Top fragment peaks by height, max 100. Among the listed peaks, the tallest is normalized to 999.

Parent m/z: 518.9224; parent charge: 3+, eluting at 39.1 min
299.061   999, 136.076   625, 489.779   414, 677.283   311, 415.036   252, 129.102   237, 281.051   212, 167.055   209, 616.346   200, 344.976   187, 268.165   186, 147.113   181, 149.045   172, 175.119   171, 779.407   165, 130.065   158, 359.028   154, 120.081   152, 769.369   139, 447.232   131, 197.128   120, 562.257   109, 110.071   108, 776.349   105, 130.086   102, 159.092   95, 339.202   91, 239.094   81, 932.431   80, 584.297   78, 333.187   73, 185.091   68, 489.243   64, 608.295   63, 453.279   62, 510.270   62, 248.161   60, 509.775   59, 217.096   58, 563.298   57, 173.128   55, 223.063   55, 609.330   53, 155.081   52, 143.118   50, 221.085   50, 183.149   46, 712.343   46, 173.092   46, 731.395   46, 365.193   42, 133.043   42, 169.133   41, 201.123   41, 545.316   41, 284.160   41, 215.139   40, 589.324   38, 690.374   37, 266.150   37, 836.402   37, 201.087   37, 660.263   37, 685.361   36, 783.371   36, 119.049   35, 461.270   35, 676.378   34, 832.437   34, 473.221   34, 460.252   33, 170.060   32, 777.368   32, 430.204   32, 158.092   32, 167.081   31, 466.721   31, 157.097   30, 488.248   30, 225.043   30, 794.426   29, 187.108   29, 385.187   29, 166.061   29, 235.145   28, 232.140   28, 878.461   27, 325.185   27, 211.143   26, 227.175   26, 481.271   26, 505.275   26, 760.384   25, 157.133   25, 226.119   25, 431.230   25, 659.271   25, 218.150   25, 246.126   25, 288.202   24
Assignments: y1 +R 175.119, y3 +GT 333.187, y4 +N 447.232, y5 +D 562.257, y6 +D 677.283, y7 +V 776.349, y10(2+) +LYY 608.295, b5 453.279, b6 +Y 616.346, b7 +Y 779.407, b8 +V 878.461, y1-NH3 158.092, y4-NH3 430.204, y6-H2O 659.271, y6-NH3 660.263, b3-NH3 266.150, b8-NH3(2+) 431.230, b9-H2O(2+) 488.248, internal-PGL 268.165, internal-GPGL 325.185, imm. Y 136.076
Peptide: KGPGLYYVDDNGTR (almost certain)
Modifications: none; Chemical formula: C68H103N19O23; Calculated mass: 1553.7474 Da; Share of listed intensity explained: 28%; Bond coverage: 9 of 13; Protein match: Proteasome subunit beta type-8 (Psmb8, P28063); Protein positions: 179-192; Residues whose order the peaks leave open: K1-G4, G12-T13

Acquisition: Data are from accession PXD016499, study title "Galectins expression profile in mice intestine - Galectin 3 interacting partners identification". Organism of origin: Mus musculus. The peptides come from proteins digested with trypsin. Ion dissociation was performed by HCD.